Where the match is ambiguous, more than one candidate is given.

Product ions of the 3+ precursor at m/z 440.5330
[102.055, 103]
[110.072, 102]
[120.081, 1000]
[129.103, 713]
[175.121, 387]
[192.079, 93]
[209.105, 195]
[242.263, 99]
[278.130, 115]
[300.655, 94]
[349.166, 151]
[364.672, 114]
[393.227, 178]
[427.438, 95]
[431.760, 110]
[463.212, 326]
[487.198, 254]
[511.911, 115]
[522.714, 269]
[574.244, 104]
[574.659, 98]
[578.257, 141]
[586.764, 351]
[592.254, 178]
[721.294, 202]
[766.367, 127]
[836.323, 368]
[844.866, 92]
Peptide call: FKAHDEENACR, 0.99
Modifications: none; Elemental formula: C54H82N18O19S; Calculated monoisotopic mass: 1318.5724 Da; Explained intensity: 71%; Bond coverage: 10 of 10; Residues the ladder does not order: none
Marked peaks: 102.06 is Imm-E; 110.07 is Imm-H; 120.08 is Imm-F; 175.12 is y1; 209.11 is int AH; 278.13 is y2; 349.17 is y3; 364.67 is b6++; 463.21 is y4; 487.20 is y8++; 522.71 is y9++; 574.24 is y5-H2O; 578.26 is y10-NH3++; 586.76 is y10++; 592.25 is y5; 721.29 is y6; 836.32 is y7

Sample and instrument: Sample source (organism): Desulfofundulus sp. TPOSR. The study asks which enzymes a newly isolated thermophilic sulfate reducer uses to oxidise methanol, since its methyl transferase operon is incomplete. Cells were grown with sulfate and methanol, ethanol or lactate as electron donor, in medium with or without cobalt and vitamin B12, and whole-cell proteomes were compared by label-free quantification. Experimental condition: strain: TPOSR (DSM 110707); genome: GCF_011393055.1; material: cells; treatment: lactate (20 mM) as electron donor; time: mid-exponential phase. The digesting enzyme was trypsin. Spectra were acquired by HCD fragmentation; the instrument was Orbitrap Exploris 480.